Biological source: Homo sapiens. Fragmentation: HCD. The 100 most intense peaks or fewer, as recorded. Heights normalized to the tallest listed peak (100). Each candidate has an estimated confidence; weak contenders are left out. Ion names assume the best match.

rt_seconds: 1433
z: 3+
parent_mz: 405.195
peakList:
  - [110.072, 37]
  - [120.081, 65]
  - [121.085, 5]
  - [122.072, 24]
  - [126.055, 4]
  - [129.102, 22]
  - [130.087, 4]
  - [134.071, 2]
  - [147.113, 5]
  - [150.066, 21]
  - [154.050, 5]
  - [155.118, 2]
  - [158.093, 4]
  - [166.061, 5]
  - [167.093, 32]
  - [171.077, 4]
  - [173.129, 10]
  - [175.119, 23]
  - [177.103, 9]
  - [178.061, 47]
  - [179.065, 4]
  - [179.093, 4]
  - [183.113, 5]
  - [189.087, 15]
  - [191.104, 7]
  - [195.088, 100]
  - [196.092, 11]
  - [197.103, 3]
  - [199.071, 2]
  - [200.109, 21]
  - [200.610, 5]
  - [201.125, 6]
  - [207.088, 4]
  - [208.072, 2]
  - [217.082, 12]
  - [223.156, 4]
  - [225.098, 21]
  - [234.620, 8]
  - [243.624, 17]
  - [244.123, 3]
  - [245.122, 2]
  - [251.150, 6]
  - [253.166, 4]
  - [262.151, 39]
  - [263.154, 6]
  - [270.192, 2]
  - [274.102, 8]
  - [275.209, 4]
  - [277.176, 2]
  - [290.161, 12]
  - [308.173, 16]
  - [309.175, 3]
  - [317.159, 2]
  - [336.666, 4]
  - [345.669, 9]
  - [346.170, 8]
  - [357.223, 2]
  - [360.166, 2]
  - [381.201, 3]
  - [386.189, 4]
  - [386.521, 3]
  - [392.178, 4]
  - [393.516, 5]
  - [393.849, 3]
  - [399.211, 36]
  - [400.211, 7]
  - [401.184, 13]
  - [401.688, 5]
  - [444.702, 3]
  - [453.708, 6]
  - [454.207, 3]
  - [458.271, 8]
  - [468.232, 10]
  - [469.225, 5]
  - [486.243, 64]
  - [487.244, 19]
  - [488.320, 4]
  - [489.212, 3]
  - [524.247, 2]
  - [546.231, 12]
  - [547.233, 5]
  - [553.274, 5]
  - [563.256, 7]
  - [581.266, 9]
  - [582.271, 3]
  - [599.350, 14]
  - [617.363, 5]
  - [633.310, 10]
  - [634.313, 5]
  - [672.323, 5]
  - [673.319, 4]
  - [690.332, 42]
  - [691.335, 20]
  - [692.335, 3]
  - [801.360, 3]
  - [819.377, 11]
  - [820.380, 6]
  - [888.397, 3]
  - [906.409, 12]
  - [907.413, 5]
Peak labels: y1 = 175.119, y2 = 262.151, y3 = 399.211, y3^2+ = 200.109, y4 = 486.243, y4^2+ = 243.624, y5 = 633.310, y5^2+ = 317.159, y6 = 690.332, y6^2+ = 345.669, y7 = 819.377, y8 = 906.409, y8^2+ = 453.708, y10^3+ = 386.189, b2 = 195.088, b3 = 308.173, b5 = 524.247, b6 = 581.266, y1-17 = 158.093, y2-17 = 245.122, y3-18 = 381.201, y3-18^2+ = 191.104, y4-18 = 468.232, y4-18^2+ = 234.620, y6-18 = 672.323, y6-18^2+ = 336.666, y7-18 = 801.360, y7-18^2+ = 401.184, y8-18 = 888.397, y8-18^2+ = 444.702, b3-18 = 290.161, b6-18 = 563.256, a2 = 167.093, a6 = 553.274, internal LS-28 = 173.129, internal LS-18 = 183.113, internal SE-28 = 189.087, internal SH-28 = 197.103, internal SE-18 = 199.071, internal LS = 201.125, internal SH-18 = 207.088, internal SE = 217.082, internal HL-28 = 223.156, internal SH = 225.098, internal HL = 251.150, internal SEG = 274.102, H immonium = 110.072, F immonium = 120.081, F immonium isotope = 121.085, b2 isotope = 196.092, y3^2+ isotope = 200.610, y4^2+ isotope = 244.123, y2 isotope = 263.154, b3 isotope = 309.175, y6^2+ isotope = 346.170, y10^3+ isotope = 386.521, y3 isotope = 400.211, y7-18^2+ isotope = 401.688, y8^2+ isotope = 454.207, y4 isotope = 487.244, b6 isotope = 582.271, y5 isotope = 634.313, y6 isotope = 691.335, y6 2nd isotope = 692.335, y7 isotope = 820.380, y8 isotope = 907.413
Assignment: GHLSEGFSHSR [0.99]
PTMs: none
Chemical formula: C51H76N18O17
Calculated monoisotopic mass: 1212.5636 Da
Explained intensity: 78%
Bond coverage: 10 of 10
Protein match: Sequestosome-1 (SQSTM1, Q13501)
Protein's organism: Homo sapiens
Precursor neutral mass: 1212.563 Da